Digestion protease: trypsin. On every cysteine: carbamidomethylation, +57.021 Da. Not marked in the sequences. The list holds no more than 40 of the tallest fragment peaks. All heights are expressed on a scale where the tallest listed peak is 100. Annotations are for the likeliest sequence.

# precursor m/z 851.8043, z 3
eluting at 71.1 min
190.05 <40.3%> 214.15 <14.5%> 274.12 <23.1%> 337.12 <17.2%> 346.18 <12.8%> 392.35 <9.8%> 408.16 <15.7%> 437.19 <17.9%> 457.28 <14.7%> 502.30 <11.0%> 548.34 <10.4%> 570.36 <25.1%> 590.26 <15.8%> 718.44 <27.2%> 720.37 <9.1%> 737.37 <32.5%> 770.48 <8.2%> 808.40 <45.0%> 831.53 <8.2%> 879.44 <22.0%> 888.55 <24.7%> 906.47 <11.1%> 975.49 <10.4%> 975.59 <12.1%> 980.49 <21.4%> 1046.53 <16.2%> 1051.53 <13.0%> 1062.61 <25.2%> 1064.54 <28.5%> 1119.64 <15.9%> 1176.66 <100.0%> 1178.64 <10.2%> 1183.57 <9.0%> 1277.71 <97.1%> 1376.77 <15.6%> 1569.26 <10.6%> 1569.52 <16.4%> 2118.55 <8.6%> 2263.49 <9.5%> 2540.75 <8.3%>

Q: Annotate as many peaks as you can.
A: 548.34 y(5) | 718.44 y(7) +GL | 831.53 y(8) +L | 888.55 y(9) +G | 975.59 y(10) +S | 1062.61 y(11) +S | 1119.64 y(12) +G | 1176.66 y(13) +G | 1277.71 y(14) +T | 1376.77 y(15) +V | 190.05 b(1) +(ac)-M(ox) | 337.12 b(2) +F | 408.16 b(3) +A | 906.47 b(8) | 1064.54 b(10) +SA | 590.26 b(5)-H2O | 975.49 b(9)-H2O | 1046.53 b(10)-H2O

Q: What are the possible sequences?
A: {"(ac)-M(ox)FASLKGLSAIVTGGSSGLGLATTKK": "high"}
Probably co-isolated: LCYVALDFEQEMATAASSSSLEK/3 at m/z 850.73, with 274.12 b(2) | 437.19 b(3) | 720.37 b(6) | 737.37 y(7) | 808.40 y(8) | 879.44 y(9) | 980.49 y(10) | 1051.53 y(11)